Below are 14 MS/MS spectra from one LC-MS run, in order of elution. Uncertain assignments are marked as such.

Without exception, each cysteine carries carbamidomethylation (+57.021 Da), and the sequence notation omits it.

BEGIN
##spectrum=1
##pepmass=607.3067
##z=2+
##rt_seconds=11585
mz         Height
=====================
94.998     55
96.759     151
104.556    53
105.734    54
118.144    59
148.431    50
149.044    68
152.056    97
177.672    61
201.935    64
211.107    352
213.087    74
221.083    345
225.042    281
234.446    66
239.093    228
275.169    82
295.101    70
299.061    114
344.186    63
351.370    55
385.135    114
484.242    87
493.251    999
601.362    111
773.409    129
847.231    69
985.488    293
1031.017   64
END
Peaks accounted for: y3 +GAK (275.169), y6 +PTK (601.362), y8 +GD (773.409), y10 +PD (985.488), y10 2+ (493.251), y10-H2O 2+ (484.242), b2-H2O (211.107), int PD (213.087), int PDGD (385.135)
Candidate: [+42.0106]-SVPDGDPTKGAK
Estimated confidence: probable, 90%
Modified residues: acetylation on the N-terminus
Molecular formula: C51H84N14O20
Intensity explained: 52%
Cleavages seen: 4 of 11
Neutral mass: 1212.599 Da

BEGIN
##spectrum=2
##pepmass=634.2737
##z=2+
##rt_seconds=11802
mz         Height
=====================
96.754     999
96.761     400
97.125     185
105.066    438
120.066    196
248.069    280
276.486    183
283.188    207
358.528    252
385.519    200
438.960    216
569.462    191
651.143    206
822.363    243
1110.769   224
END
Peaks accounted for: y7 (822.363), b2 +SC (248.069)
Candidate: SCPTTNM[+15.9949]DGIR
Estimated confidence: uncertain, 60%
Neutral mass: 1266.533 Da

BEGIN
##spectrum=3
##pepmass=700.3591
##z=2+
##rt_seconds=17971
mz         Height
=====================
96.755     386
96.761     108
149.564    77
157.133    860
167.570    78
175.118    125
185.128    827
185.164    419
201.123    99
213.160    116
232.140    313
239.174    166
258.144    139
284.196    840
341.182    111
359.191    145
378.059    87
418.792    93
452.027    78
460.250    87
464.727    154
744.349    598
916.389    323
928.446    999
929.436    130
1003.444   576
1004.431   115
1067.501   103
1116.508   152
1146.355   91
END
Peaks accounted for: y1 +R (175.118), y6 (744.349), y8 +GD (916.389), y10 +IS (1116.508), b2 +AI (185.128), b3 +V (284.196), a2 (157.133), int IV-CO (185.164), int IS (201.123), int IV (213.160), int ISG (258.144)
Candidate: AIVISGDPEEVDR
Estimated confidence: secure, 99%
Modified residues: none
Molecular formula: C59H98N16O23
Intensity explained: 54%
Cleavages seen: 5 of 12
Neutral mass: 1398.704 Da

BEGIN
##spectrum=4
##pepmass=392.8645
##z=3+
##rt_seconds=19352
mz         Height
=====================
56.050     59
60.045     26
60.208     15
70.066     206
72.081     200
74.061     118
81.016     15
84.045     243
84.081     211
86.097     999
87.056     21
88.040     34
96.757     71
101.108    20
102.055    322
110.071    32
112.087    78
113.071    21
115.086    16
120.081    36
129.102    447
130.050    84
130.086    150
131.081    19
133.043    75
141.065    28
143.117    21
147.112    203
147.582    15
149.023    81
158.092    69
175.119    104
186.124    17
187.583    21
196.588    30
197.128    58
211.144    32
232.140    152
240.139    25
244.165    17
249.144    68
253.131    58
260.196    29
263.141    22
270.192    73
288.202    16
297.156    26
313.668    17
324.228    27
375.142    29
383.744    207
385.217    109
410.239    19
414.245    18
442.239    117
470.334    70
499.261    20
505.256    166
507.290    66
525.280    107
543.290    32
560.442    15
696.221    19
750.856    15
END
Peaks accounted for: y1 +R (175.119), y2 +G (232.140), y3 2+ +C (196.588), y4 +L (505.256), y4 2+ (253.131), b2 +RL (270.192), b3 +D (385.217), b4 +G (442.239), b5 +T (543.290), y1-NH3 (158.092), y3-NH3 (375.142), b5-H2O (525.280), b5-H2O 2+ (263.141), a4 (414.245), T immonium (74.061), E-H2O immonium (84.045), L/I immonium (86.097), D immonium (88.040), E immonium (102.055), R-NH3 immonium (112.087), C(cam) immonium (133.043)
Candidate: RLDGTELCGR
Estimated confidence: secure, 99%
Modified residues: only the fixed ones
Molecular formula: C46H81N17O17S
Intensity explained: 52%
Cleavages seen: 8 of 9
Neutral mass: 1175.572 Da

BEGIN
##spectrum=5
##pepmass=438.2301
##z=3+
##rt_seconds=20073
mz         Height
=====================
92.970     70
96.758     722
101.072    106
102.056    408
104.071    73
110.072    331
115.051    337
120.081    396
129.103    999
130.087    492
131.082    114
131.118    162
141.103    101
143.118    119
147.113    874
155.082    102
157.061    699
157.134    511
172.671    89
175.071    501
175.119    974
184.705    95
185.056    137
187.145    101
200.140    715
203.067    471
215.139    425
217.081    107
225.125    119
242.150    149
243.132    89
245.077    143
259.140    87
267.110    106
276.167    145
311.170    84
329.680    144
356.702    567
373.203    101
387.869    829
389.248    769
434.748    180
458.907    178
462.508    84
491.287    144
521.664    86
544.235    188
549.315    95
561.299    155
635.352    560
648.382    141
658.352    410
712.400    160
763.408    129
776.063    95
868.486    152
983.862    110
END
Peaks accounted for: y1 +K (147.113), y6 (712.400), y6 2+ (356.702), y8 +GV (868.486), y8 2+ (434.748), y9 2+ +I (491.287), b2 +SD (203.067), y1-H2O (129.103), y1-NH3 (130.087), y4-NH3 2+ (215.139), b2-H2O (185.056), a2 (175.071), E immonium (102.056), H immonium (110.072)
Candidate: SDEIGVHEVSIK
Estimated confidence: probable, 90%
Modified residues: none
Molecular formula: C56H93N15O21
Intensity explained: 36%
Cleavages seen: 5 of 11
Neutral mass: 1311.668 Da

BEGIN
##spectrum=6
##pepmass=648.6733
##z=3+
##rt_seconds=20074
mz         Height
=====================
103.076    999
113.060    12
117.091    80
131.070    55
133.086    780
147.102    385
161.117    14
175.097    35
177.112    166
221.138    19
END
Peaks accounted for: none
Candidate: NLLELQAQSAAVESSGQAK
Estimated confidence: uncertain, 60%
Neutral mass: 1942.998 Da

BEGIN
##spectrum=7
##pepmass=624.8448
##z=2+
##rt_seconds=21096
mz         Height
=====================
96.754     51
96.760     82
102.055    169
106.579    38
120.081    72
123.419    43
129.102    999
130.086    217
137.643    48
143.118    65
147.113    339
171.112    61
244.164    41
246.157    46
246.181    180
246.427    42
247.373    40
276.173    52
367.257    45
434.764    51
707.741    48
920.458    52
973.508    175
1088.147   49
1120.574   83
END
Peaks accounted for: y1 +K (147.113), y2 +V (246.181), y8 (973.508), y9 +F (1120.574), b2 +KF (276.173), y1-H2O (129.102), y1-NH3 (130.086), E immonium (102.055), F immonium (120.081)
Candidate: KFEEVQIEVK
Estimated confidence: probable, 90%
Modified residues: none
Molecular formula: C57H93N13O18
Intensity explained: 74%
Cleavages seen: 4 of 9
Neutral mass: 1247.675 Da

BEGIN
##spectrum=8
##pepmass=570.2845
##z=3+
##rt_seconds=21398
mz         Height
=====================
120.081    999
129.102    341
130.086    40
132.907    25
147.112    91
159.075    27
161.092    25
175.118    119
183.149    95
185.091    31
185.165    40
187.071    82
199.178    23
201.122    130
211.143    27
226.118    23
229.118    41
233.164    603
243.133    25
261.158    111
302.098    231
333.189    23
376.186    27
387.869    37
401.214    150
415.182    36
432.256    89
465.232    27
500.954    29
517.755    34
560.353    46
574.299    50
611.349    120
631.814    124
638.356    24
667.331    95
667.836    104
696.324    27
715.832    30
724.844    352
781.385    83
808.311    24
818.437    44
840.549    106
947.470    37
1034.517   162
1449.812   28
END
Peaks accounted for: y1 +R (175.118), y4 +GIS (432.256), y5 +K (560.353), y7 +EE (818.437), y8 +E (947.470), y9 +S (1034.517), y9 2+ (517.755), y10 2+ +L (574.299), y11 2+ +D (631.814), y12 2+ +A (667.331), y13 2+ +D (724.844), y14 2+ +L (781.385), b2 +FL (261.158), b3 +D (376.186), y8-H2O 2+ (465.232), b13-NH3 2+ (715.832), a2 (233.164), int DA-CO (159.075), int DA (187.071), int LS (201.122), int LD (229.118), int DAD (302.098), int LDAD (415.182), F immonium (120.081), y12 2+ isotope (667.836)
Candidate: FLDADLSEEEKGISR
Estimated confidence: secure, 99%
Modified residues: none
Molecular formula: C73H117N19O28
Intensity explained: 73%
Cleavages seen: 11 of 14
Neutral mass: 1707.832 Da

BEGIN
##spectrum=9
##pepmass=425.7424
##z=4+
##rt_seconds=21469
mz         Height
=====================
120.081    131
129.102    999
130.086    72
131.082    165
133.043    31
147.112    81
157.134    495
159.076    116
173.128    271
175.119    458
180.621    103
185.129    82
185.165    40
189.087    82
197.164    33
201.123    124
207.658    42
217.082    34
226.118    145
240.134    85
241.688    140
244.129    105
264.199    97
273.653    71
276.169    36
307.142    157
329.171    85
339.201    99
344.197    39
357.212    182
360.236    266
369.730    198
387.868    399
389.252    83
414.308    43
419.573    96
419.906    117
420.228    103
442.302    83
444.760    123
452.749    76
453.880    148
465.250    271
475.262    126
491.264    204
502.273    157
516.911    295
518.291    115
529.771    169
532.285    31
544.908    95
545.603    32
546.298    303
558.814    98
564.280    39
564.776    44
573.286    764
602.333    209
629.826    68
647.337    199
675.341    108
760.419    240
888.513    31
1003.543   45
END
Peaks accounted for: y1 +R (175.119), y5 2+ (344.197), y7 2+ +NQ (465.250), y8 2+ +E (529.771), y9 2+ +S (573.286), y10 2+ +I (629.826), b4 (442.302), y9-H2O 2+ (564.280), y9-NH3 2+ (564.776), a4 (414.308)
Candidate: IKTVISENQRENLR
Estimated confidence: probable, 90%
Modified residues: none
Molecular formula: C71H126N24O24
Intensity explained: 20%
Cleavages seen: 6 of 13
Neutral mass: 1698.940 Da

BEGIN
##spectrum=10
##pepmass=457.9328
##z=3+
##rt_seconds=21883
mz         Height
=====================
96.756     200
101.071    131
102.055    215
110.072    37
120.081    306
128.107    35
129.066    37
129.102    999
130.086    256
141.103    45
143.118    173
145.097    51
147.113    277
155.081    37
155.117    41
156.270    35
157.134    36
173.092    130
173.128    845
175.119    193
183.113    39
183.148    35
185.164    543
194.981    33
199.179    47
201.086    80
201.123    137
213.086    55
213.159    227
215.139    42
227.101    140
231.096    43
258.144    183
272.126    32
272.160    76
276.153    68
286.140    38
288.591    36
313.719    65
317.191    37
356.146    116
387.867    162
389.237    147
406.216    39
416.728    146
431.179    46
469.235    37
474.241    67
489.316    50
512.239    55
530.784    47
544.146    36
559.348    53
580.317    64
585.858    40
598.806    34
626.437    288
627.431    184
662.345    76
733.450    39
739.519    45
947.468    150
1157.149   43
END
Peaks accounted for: y1 +R (175.119), y5 (662.345), y7 2+ +GI (416.728), y8 +D (947.468), y8 2+ (474.241), y9 2+ +L (530.784), y10 2+ +V (580.317), b2 +VL (213.159), a2 (185.164), E immonium (102.055)
Candidate: VLVLDGIEKTER
Estimated confidence: secure, 99%
Modified residues: none
Molecular formula: C60H106N16O20
Intensity explained: 22%
Cleavages seen: 6 of 11
Neutral mass: 1370.777 Da

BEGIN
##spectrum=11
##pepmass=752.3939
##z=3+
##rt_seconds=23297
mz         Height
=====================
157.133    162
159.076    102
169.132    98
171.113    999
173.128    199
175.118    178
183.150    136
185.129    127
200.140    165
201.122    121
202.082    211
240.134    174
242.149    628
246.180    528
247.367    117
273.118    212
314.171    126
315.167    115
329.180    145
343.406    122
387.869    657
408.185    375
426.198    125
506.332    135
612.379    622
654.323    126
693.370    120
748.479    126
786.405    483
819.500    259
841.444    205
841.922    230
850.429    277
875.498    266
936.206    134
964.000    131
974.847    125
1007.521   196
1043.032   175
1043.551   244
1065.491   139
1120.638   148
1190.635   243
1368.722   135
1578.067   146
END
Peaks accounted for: y2 +VK (246.180), y4 +FI (506.332), y7 +AIE (819.500), y12 2+ (693.370), y14 2+ +AD (786.405), y15 2+ +Q (850.429), y17 2+ +NI (964.000), y18 2+ +S (1007.521), y19 2+ +A (1043.032), b2 +GL (171.113), b3 +A (242.149), b4 +S (329.180), y12-NH3 (1368.722), y15-NH3 2+ (841.922), b5-NH3 (426.198), int LA-CO (157.133), int AS (159.076), int LA (185.129), int SN (202.082), int ASN (273.118), int AIE (314.171), int SNI (315.167)
Candidate: GLASNIQADEHSNVAIEFIVK
Estimated confidence: probable, 90%
Modified residues: none
Molecular formula: C99H159N27O33
Intensity explained: 54%
Cleavages seen: 9 of 20
Neutral mass: 2254.160 Da

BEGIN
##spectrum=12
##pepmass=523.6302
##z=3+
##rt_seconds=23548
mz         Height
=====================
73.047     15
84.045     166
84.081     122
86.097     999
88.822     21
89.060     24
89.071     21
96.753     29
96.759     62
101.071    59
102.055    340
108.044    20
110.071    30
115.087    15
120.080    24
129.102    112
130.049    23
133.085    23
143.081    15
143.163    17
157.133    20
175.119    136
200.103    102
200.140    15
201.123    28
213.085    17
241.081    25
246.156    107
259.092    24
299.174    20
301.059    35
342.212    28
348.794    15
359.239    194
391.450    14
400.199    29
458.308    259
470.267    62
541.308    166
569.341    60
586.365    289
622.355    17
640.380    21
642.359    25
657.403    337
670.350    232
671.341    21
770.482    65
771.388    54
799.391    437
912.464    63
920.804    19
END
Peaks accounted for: y1 +R (175.119), y2 +A (246.156), y3 +L (359.239), y4 +V (458.308), y5 +Q (586.365), y6 +A (657.403), y7 +I (770.482), b4 (470.267), b5 +A (541.308), b6 +E (670.350), b7 +E (799.391), b7 2+ (400.199), y3-NH3 (342.212), y5-NH3 (569.341), y6-NH3 (640.380), a6 (642.359), int AA-CO (115.087), int AA (143.081), int AQ (200.103), int EE-H2O (241.081), int EE (259.092), E-H2O immonium (84.045), L/I immonium (86.097), Q immonium (101.071), E immonium (102.055)
Candidate: RLEAAEEIAQVLAR
Estimated confidence: secure, 99%
Modified residues: none
Molecular formula: C67H117N21O22
Intensity explained: 83%
Cleavages seen: 10 of 13
Neutral mass: 1567.869 Da

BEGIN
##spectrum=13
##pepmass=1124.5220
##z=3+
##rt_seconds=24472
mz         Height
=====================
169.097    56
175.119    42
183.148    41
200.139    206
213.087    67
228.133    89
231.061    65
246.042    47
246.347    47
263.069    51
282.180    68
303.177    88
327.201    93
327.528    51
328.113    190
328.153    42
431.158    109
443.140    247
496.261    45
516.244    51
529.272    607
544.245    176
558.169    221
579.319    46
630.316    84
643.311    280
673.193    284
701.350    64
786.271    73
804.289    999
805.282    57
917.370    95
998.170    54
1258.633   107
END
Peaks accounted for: y1 +R (175.119), y2 +Q (303.177), y4 +PE (529.272), y5 +T (630.316), y6 +A (701.350), b2 +NI (228.133), b3 +V (327.201), a2 (200.139)
Candidate: NIVVNNESSEIISMLNSEFNEFCATPEQR
Estimated confidence: probable, 90%
Modified residues: only the fixed ones
Molecular formula: C142H223N39O52S2
Intensity explained: 26%
Cleavages seen: 7 of 28
Neutral mass: 3370.544 Da

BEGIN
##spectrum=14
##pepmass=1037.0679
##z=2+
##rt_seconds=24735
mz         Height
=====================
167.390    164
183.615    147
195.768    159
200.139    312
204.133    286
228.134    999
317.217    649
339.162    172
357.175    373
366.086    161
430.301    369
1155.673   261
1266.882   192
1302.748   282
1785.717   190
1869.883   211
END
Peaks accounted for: y2 +GK (204.133), y3 +L (317.217), y4 +I (430.301), y11 (1155.673), y12 +F (1302.748), b2 +NL (228.134), b3 +E (357.175), b3-H2O (339.162), a2 (200.139)
Candidate: NLEATELFNGIEQALILGK
Estimated confidence: probable, 90%
Modified residues: none
Molecular formula: C93H153N23O30
Intensity explained: 75%
Cleavages seen: 7 of 18
Neutral mass: 2072.121 Da

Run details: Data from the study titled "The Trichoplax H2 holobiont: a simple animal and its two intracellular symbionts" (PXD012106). Species: Trichoplax sp. H2. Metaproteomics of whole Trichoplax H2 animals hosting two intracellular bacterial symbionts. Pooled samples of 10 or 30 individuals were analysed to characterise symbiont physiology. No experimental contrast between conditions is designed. Experimental condition: material: whole animals. The digesting enzyme was trypsin. Instrument: Q Exactive (fragmentation by HCD).